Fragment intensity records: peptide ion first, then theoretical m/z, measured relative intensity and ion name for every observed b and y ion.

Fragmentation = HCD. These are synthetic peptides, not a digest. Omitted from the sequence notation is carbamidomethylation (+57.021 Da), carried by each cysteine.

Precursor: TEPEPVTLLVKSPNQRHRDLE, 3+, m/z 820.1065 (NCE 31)
148.060 | 47 (y1)
231.098 | 1625 (b2)
328.150 | 106 (b3)
457.193 | 130 (b4)
477.249 | 342 (y7++)
582.797 | 93 (y9++)
626.313 | 719 (y10++)
669.331 | 222 (y5)
690.361 | 877 (y11++)
739.895 | 1260 (y12++)
796.437 | 1818 (y13++)
852.979 | 886 (y14++)
895.494 | 263 (b16++)
903.503 | 2583 (y15++)
953.037 | 836 (y16++)
1001.563 | 10000 (y17++)
1066.085 | 886 (y18++)
1114.611 | 5771 (y19++)

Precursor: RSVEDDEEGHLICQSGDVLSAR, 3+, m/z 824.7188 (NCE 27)
175.119 | 949 (y1)
333.188 | 811 (y3)
446.272 | 439 (y4)
545.341 | 1500 (y5)
546.759 | 651 (y10++)
577.739 | 10000 (b10++)
587.278 | 1155 (b5)
603.301 | 791 (y11++)
634.281 | 7905 (b11++)
659.843 | 363 (y12++)
690.823 | 4290 (b12++)
702.305 | 856 (b6)
717.389 | 1422 (y7)
728.372 | 416 (y13++)
756.883 | 894 (y14++)
770.838 | 1688 (b13++)
804.421 | 2595 (y8)
821.404 | 545 (y15++)
831.348 | 580 (b7)
834.868 | 1030 (b14++)
878.384 | 1105 (b15++)
885.926 | 630 (y16++)
932.480 | 1664 (y9)
943.439 | 665 (y17++)
960.391 | 1098 (b8)
1017.412 | 2238 (b9)
1070.484 | 484 (b19++)
1092.510 | 5093 (y10)
1115.008 | 928 (y20++)
1154.471 | 775 (b10)
1205.594 | 3972 (y11)
1318.678 | 1268 (y12)
1380.639 | 444 (b12)

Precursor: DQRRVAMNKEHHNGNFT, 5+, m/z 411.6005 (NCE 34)
120.066 | 10000 (y1)
244.093 | 286 (b2)
267.134 | 554 (y2)
278.651 | 1202 (b4++)
328.185 | 579 (b5++)
363.704 | 3132 (b6++)
367.198 | 561 (b9+++)
410.212 | 790 (b10+++)
429.224 | 2966 (b7++)
455.898 | 3052 (b11+++)
486.246 | 4329 (b8++)
501.585 | 5449 (b12+++)
539.599 | 2495 (b13+++)
550.293 | 2396 (b9++)
552.267 | 570 (y14+++)
558.606 | 6318 (b14+++)
596.620 | 5425 (b15+++)
614.814 | 988 (b10++)
683.344 | 1703 (b11++)
751.873 | 814 (b12++)

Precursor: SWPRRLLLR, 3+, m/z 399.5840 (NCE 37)
175.119 | 10000 (y1)
274.119 | 2169 (b2)
288.203 | 1902 (y2)
335.740 | 1112 (y5++)
342.190 | 1624 (b5++)
398.732 | 752 (b6++)
401.287 | 1995 (y3)
413.790 | 179 (y6++)
455.275 | 1137 (b7++)
462.317 | 2413 (y7++)
511.817 | 238 (b8++)
514.371 | 3401 (y4)
527.273 | 170 (b4)
555.356 | 115 (y8++)
670.472 | 243 (y5)

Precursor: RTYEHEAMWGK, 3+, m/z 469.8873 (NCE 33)
147.113 | 5073 (y1)
204.134 | 3804 (y2)
344.164 | 5771 (b5++)
390.214 | 2927 (y3)
408.685 | 7231 (b6++)
421.219 | 1801 (b3)
429.700 | 908 (y7++)
444.204 | 10000 (b7++)
509.724 | 1064 (b8++)
521.254 | 1292 (y4)
550.262 | 9438 (b4)
592.291 | 1779 (y5)
631.275 | 1819 (b10++)
687.321 | 2258 (b5)
721.334 | 1198 (y6)
816.363 | 410 (b6)
887.401 | 889 (b7)
1018.441 | 798 (b8)

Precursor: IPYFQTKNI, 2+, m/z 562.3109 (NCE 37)
132.102 | 3418 (y1)
211.144 | 8535 (b2)
246.145 | 7695 (y2)
374.207 | 1575 (b3)
374.240 | 6724 (y3)
475.287 | 8086 (y4)
505.769 | 4680 (y8++)
521.276 | 1454 (b4)
603.346 | 3784 (y5)
649.334 | 1793 (b5)
750.414 | 10000 (y6)
878.477 | 1537 (b7)
913.478 | 5469 (y7)
992.520 | 1038 (b8)
1010.531 | 2554 (y8)

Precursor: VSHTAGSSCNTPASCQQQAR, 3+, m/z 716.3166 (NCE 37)
175.119 | 955 (y1)
187.108 | 136 (b2)
246.156 | 838 (y2)
320.656 | 74 (b7++)
324.167 | 1008 (b3)
364.172 | 109 (b8++)
374.215 | 872 (y3)
395.685 | 184 (y6++)
425.214 | 1068 (b4)
444.187 | 92 (b9++)
496.251 | 794 (b5)
501.209 | 143 (b10++)
502.273 | 1221 (y4)
523.246 | 2391 (y9++)
551.733 | 287 (b11++)
553.273 | 757 (b6)
573.770 | 153 (y10++)
630.332 | 1305 (y5)
640.305 | 784 (b7)
727.337 | 554 (b8)
790.362 | 1656 (y6)
877.394 | 4463 (y7)
887.368 | 620 (b9)
948.432 | 3008 (y8)
1001.411 | 888 (b10)
1045.484 | 10000 (y9)
1102.458 | 451 (b11)
1146.532 | 358 (y10)
1260.575 | 168 (y11)

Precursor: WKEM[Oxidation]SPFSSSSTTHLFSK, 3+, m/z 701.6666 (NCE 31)
147.113 | 10000 (y1)
234.145 | 4380 (y2)
315.182 | 3250 (b2)
316.182 | 1307 (y5++)
366.706 | 1226 (y6++)
381.213 | 4929 (y3)
388.176 | 1892 (b6++)
444.224 | 1600 (b3)
460.745 | 2676 (y8++)
494.297 | 3530 (y4)
504.261 | 3433 (y9++)
547.777 | 1340 (y10++)
591.293 | 5171 (y11++)
631.356 | 3682 (y5)
678.292 | 2874 (b5)
713.354 | 2661 (y13++)
732.404 | 4536 (y6)
833.452 | 3391 (y7)
920.484 | 5464 (y8)
958.957 | 2583 (y17++)
1007.516 | 3745 (y9)
1094.548 | 3059 (y10)
1181.580 | 4175 (y11)

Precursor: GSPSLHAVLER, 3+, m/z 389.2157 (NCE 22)
145.061 | 1964 (b2)
175.119 | 371 (y1)
304.162 | 133 (y2)
362.709 | 749 (y6++)
417.246 | 935 (y3)
419.251 | 525 (y7++)
462.767 | 1667 (y8++)
511.293 | 10000 (y9++)
516.314 | 634 (y4)
587.351 | 1071 (y5)
724.410 | 578 (y6)
837.494 | 175 (y7)

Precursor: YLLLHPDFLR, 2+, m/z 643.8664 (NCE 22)
175.119 | 637 (y1)
277.155 | 3457 (b2)
390.239 | 4780 (b3)
392.709 | 1625 (y6++)
435.271 | 984 (y3)
449.251 | 1929 (y7++)
503.323 | 1600 (b4)
505.793 | 5591 (y8++)
562.335 | 1121 (y9++)
640.382 | 5986 (b5)
647.351 | 10000 (y5)
784.410 | 7515 (y6)
852.461 | 966 (b7)
897.494 | 2402 (y7)
999.530 | 296 (b8)
1010.578 | 1865 (y8)
1112.614 | 473 (b9)

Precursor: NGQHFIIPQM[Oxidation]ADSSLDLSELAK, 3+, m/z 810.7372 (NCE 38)
147.113 | 4304 (y1)
218.150 | 1854 (y2)
331.234 | 1935 (y3)
437.189 | 3008 (b4)
547.309 | 1937 (y5)
584.258 | 7041 (b5)
660.393 | 1467 (y6)
697.342 | 9976 (b6)
698.337 | 2939 (y13++)
775.420 | 1556 (y7)
810.426 | 10000 (b7)
888.504 | 1420 (y8)
1062.568 | 1493 (y10)
1177.595 | 1252 (y11)

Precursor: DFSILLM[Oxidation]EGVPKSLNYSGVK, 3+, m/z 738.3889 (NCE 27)
147.113 | 573 (y1)
263.103 | 2751 (b2)
303.203 | 268 (y3)
350.135 | 2585 (b3)
463.219 | 931 (b4)
498.280 | 186 (y9++)
546.806 | 2649 (y10++)
576.303 | 690 (b5)
596.340 | 1069 (y11++)
624.851 | 673 (y12++)
667.341 | 415 (y6)
689.372 | 950 (y13++)
689.387 | 950 (b6)
717.371 | 219 (b13++)
762.890 | 2864 (y14++)
780.425 | 238 (y7)
819.432 | 6582 (y15++)
867.457 | 839 (y8)
875.974 | 10000 (y16++)
932.516 | 2859 (y17++)
965.465 | 257 (b8)
976.032 | 5723 (y18++)
984.493 | 331 (b18++)
1092.605 | 2676 (y10)
1121.555 | 286 (b10)
1248.695 | 280 (y12)
1377.737 | 237 (y13)